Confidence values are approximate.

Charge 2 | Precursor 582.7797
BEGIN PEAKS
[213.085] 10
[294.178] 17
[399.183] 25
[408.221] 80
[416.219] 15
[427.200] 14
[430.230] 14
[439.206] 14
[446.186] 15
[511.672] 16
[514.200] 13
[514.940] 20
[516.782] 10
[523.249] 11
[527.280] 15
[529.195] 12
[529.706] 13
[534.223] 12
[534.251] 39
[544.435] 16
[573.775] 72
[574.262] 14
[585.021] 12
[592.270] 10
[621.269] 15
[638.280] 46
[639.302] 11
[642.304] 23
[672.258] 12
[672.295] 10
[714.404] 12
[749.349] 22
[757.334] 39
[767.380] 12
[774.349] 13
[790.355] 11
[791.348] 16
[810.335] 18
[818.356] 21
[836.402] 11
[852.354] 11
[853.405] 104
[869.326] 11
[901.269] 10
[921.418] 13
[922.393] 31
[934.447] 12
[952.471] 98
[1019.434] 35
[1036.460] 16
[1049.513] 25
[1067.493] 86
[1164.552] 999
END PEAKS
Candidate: PDVSKDDFNK 99%
Modified residues: none; Monoisotopic mass: 1163.5459 Da; Mass error: -0.9 ppm; Cleavages seen: 7 of 9; Neutral mass: 1163.545 Da; Specificity: one end was not made by the enzyme; Residues whose order the peaks leave open: F8-K10
Fragment matches:
- b2, 213.09
- b4, 399.18
- y3, 408.22
- y7^2, 427.20
- internal DVSK, 430.23
- internal SKDD, 446.19
- y4, 523.25
- b5, 527.28
- y9^2, 534.25
- precursor-H2O^2, 573.78
- precursor-NH3^2, 574.26
- y5, 638.28
- b6, 642.30
- y6-NH3, 749.35
- b7, 757.33
- y7, 853.41
- y8-H2O, 934.45
- y8, 952.47
- y9, 1067.49
- precursor, 1164.55

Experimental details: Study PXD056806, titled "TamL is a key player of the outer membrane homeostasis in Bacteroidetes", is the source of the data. The sample was obtained from Flavobacterium johnsoniae. Outer membrane or OMV proteins digested by FASP with trypsin; nanoLC (C18 Aurora 25 cm, 60 min gradient) on timsTOF Pro with DDA-PASEF. Recorded for this sample: medium: CYE medium. Digested with trypsin. Instrument of acquisition: timsTOF Pro.